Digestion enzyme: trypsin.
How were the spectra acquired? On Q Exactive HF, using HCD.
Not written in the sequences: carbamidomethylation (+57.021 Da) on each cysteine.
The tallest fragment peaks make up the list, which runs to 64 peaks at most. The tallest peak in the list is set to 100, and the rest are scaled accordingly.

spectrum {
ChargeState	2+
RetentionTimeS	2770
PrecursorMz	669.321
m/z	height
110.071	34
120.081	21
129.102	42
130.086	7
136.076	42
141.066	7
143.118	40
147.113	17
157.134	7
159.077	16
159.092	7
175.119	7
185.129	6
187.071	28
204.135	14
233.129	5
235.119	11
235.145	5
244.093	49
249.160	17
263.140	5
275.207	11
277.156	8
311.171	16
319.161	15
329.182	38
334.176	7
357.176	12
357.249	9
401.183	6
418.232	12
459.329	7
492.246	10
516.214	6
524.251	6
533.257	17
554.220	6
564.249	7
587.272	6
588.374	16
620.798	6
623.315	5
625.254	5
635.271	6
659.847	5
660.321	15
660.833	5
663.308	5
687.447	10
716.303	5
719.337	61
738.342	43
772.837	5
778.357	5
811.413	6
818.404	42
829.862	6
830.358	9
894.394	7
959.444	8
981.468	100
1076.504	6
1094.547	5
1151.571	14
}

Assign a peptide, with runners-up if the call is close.
  GEGIYVWDVDGK 99%

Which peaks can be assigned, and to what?
981.468 is y8, 719.337 is y6, 244.093 is b3, 136.076 is imm(Y), 818.404 is y7, 129.102 is y1-H2O, 329.182 is a4, 187.071 is b2, 249.160 is internal-IY-CO, 147.113 is y1, 533.257 is y5, 159.077 is a2, 319.161 is y3, 660.321 is precursor-H2O++, 1151.571 is y10, 204.135 is y2, 418.232 is y4, 357.176 is b4, 277.156 is internal-IY, 159.092 is imm(W), 130.086 is y1-NH3, 334.176 is internal-GIY, 564.249 is internal-YVWD, 401.183 is internal-VWD, 235.145 is internal-YV-CO, 1094.547 is y9, 263.140 is internal-YV

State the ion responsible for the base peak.
The peak at m/z 981.468 is the ion y8, which here means the last 8 residues (YVWDVDGK), charge 1+.

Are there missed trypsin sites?
None were missed.

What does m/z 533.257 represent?
m/z 533.257, ion y5, the last 5 residues (DVDGK), charge 1+.

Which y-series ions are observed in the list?
y1, y2, y3, y4, y5, y6, y7, y8, y9 and y10.